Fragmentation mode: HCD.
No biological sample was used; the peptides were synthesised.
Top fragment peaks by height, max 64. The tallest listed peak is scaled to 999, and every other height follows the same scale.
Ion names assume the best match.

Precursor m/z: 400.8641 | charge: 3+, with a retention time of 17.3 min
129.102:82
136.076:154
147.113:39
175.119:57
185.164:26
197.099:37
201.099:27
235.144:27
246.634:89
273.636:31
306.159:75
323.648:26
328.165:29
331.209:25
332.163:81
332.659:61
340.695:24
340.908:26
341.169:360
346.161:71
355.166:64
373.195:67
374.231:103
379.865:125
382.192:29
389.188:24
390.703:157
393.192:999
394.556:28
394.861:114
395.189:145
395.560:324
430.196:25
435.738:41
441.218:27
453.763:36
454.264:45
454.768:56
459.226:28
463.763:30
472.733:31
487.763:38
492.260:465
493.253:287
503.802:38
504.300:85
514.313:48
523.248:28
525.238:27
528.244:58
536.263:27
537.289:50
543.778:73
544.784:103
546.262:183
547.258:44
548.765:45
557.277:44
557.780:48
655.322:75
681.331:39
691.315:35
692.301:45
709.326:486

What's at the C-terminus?
Arginine (R)

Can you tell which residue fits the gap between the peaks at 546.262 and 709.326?
The two peaks differ by 163.064; this matches tyrosine (Y), residue mass 163.063.

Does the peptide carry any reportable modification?
No.

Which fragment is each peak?
175.12 is y1+; 306.16 is y2+; 393.19 is y3+; 197.10 is y3++; 492.26 is y4+; 246.63 is y4++; 655.32 is y5+; 328.17 is y5++; 493.25 is y8++; 557.28 is y9++; 459.23 is b4+; 546.26 is b5+; 273.64 is b5++; 709.33 is b6+; 355.17 is b6++; 548.77 is y9-NH3++; 441.22 is b4-H2O+; 691.32 is b6-H2O+; 692.30 is b6-NH3+; 346.16 is b6-H2O++; 681.33 is a6+; 394.86 is precursor-H2O+++; 395.19 is precursor-NH3+++; 136.08 is Y immonium; 557.78 is y9++ isotope

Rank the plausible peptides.
- SQRSSYVSMR	99%